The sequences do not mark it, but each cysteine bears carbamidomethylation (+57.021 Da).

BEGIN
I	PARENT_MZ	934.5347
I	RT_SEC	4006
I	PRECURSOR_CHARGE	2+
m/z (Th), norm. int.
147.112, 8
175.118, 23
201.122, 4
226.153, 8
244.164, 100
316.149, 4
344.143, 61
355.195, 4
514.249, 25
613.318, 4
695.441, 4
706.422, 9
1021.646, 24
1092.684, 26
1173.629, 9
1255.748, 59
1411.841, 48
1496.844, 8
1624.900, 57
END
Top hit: DDIIGVYAGLRPLLQPK
Estimated probability: 99%
Mods: none | Elemental formula: C86H142N22O24 | Share of listed intensity explained: 95% | Residues whose order the peaks leave open: D1-I3, G9-R11, P12-L14
Labelled peaks: 147.112 y1 | 226.153 y2-H2O | 244.164 y2 | 316.149 a3 | 344.143 b3 | 355.195 y3-NH3 | 514.249 b5 | 613.318 b6 | 695.441 y6 | 706.422 y13 2+ | 1021.646 y9 | 1092.684 y10 | 1173.629 b11 | 1255.748 y11 | 1411.841 y13 | 1496.844 b14 | 1624.900 b15

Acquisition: Sample details: organism: Homo sapiens; material: dental calculus (ancient). Enzymatic digestion was performed using trypsin. MS instrument: Q Exactive HF.